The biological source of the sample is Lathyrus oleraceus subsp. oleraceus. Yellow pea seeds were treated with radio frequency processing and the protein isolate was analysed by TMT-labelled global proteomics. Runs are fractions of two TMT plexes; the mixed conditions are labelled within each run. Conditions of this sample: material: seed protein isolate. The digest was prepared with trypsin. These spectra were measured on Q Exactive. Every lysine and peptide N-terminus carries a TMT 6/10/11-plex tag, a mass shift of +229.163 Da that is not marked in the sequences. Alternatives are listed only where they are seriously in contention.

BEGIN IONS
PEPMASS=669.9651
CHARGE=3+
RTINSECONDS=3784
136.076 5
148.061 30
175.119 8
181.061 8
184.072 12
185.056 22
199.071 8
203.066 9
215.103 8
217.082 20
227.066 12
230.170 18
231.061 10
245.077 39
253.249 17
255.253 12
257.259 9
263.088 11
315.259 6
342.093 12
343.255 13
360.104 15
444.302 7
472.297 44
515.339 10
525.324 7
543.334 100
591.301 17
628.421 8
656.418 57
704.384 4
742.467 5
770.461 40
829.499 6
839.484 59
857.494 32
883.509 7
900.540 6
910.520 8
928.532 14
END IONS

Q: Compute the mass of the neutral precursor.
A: Result 2006.873 Da; calc: (m/z − 1.00728) × 3.

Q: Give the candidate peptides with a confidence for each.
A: LEALNSAVDEDEDDDE (confidence 99%)

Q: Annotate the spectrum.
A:
y1	148.06
internal DD-CO	203.07
internal VD	215.10
intact tag	230.17
internal DD	231.06
y2-H2O	245.08
y2	263.09
a1	315.26
b1	343.26
y3-H2O	360.10
a2	444.30
b2	472.30
a3	515.34
b3-H2O	525.32
b3	543.33
a4	628.42
b4	656.42
a5	742.47
b5	770.46
a6	829.50
b6-H2O	839.48
b6	857.49
a7	900.54
b7-H2O	910.52
b7	928.53

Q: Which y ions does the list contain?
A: y1 and y2.